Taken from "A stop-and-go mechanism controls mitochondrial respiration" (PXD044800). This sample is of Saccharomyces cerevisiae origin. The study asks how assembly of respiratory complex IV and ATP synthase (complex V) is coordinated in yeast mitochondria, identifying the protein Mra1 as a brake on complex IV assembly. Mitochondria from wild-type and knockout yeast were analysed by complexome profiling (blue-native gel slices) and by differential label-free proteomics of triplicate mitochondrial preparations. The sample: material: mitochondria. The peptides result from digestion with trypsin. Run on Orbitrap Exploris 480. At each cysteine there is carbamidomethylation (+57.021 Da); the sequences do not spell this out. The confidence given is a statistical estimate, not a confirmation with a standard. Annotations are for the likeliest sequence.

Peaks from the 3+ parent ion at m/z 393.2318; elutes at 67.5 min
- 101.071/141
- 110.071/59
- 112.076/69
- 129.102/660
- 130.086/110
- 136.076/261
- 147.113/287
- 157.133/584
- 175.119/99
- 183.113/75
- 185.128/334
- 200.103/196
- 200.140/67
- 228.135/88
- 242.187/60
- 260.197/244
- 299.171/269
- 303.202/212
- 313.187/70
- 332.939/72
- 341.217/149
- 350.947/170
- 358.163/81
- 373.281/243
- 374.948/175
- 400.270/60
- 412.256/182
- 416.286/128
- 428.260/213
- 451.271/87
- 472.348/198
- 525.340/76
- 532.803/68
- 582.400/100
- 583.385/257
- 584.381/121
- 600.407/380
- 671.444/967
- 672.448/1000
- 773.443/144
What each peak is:
147.113,y(1)
303.202,y(2)
416.286,y(3)
773.443,y(6)
451.271,y(7) 2+
532.803,y(8) 2+
129.102,y(1)-H2O
130.086,y(1)-NH3
136.076,imm. Y
Putative peptide: LYKDEIIK[Formyl]K
ID confidence: tentative, 40%
Precursor neutral mass: 1176.674 Da